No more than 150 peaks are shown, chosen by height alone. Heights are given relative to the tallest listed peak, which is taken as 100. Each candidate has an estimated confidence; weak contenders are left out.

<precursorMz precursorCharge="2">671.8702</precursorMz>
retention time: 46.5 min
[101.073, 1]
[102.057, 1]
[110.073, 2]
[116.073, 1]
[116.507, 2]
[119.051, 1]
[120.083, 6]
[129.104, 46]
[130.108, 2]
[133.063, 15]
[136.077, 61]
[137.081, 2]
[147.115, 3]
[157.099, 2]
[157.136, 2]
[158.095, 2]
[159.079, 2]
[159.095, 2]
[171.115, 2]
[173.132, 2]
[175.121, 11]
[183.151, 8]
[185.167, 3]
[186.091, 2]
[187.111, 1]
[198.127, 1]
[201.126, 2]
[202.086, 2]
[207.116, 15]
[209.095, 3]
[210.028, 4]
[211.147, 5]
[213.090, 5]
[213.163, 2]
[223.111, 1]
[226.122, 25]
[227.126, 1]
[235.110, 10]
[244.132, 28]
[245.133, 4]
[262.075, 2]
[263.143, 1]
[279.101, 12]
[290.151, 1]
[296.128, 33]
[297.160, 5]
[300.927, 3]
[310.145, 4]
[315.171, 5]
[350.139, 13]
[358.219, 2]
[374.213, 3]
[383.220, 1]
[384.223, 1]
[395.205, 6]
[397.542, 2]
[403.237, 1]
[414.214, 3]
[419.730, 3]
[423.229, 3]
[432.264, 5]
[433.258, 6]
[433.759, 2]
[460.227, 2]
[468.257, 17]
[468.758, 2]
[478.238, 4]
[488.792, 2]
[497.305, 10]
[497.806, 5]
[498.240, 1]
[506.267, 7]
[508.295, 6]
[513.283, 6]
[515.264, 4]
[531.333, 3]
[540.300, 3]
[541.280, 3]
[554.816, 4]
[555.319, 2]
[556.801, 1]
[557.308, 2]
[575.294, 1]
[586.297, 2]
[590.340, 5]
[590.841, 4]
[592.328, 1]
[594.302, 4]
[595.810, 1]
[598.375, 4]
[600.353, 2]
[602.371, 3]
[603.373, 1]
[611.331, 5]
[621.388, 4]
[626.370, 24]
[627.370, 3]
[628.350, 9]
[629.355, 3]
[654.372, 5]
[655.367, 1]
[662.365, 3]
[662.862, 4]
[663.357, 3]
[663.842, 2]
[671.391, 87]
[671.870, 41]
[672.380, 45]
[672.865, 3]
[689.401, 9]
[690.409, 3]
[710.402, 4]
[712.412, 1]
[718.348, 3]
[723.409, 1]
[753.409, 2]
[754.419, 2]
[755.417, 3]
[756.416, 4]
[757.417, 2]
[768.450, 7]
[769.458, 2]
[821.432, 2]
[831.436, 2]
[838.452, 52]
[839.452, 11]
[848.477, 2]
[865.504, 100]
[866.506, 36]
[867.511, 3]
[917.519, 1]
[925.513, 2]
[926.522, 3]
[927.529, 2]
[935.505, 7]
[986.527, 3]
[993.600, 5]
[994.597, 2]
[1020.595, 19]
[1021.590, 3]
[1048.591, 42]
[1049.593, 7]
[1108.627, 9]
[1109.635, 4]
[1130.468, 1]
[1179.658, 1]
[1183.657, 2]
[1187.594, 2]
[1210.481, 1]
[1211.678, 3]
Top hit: YADKPFLLGYR - 0.99
Elemental formula: C65H95N15O16 | Intensity explained: 36% | Protein: NADH-dependent flavin oxidoreductase (KII88_00610, A0AB35FWR2) | Location: 218-228 | Taxon: Leuconostoc gelidum | Measured neutral mass: 1341.726 Da | Residues the ladder does not order: F6-L7, G9-Y10
Annotated peaks: y(1) 175.121, y(3) 395.205, y(4) 508.295, y(6) 768.450, y(7) 865.504, y(7)(2+) 433.258, y(8) 993.600, y(8)(2+) 497.305, y(9) 1108.627, y(9)(2+) 554.816, y(10) 1179.658, y(10)(2+) 590.340, b(2) 235.110, b(3) 350.139, b(4) 478.238, b(5) 575.294, y(1)-NH3 158.095, y(7)-NH3 848.477, y(8)-NH3(2+) 488.792, b(4)-H2O 460.227, a(2) 207.116, p-H2O(2+) 662.862, p(2+) 671.870, internal ADK 315.171, internal PFL 358.219, Imm-F 120.083, Imm-Y 136.077, Imm-Y+i 137.081, y(7)(2+)+i 433.759, y(8)(2+)+i 497.806, y(9)(2+)+i 555.319, y(10)(2+)+i 590.841, y(6)+i 769.458, y(7)+i 866.506, y(7)+2i 867.511, y(8)+i 994.597, y(9)+i 1109.635

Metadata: Conditions of this sample: material: bacterial cells; medium: meat simulation medium; time: exponential growth phase. Proteolytic enzyme: trypsin. Instrument: Q Exactive HF-X, HCD.